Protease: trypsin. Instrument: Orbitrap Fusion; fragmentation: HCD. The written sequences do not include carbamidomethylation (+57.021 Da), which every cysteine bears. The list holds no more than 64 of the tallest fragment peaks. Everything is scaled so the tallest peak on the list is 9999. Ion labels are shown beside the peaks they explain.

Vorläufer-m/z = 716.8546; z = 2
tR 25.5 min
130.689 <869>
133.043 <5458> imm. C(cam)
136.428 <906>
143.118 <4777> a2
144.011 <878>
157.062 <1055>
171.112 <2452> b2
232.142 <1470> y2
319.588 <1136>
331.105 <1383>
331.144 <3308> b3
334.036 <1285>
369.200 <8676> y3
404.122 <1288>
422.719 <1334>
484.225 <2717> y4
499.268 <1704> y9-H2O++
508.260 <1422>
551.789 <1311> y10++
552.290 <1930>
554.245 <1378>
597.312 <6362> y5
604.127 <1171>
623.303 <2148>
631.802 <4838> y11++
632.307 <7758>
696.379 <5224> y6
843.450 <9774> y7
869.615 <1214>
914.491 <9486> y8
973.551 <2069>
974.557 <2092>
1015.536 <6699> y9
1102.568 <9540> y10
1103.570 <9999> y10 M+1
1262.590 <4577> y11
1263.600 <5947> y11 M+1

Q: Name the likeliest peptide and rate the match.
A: AVCSTAFVLDHGR (confident)

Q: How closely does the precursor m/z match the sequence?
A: The m/z calculates to 716.8537, so the error is +1.2 ppm.

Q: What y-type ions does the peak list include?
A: y2, y3, y4, y5, y6, y7, y8, y9, y10 and y11.

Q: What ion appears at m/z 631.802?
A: Peak at m/z 631.802, assigned y11++: the last 11 residues (CSTAFVLDHGR), charge 2+.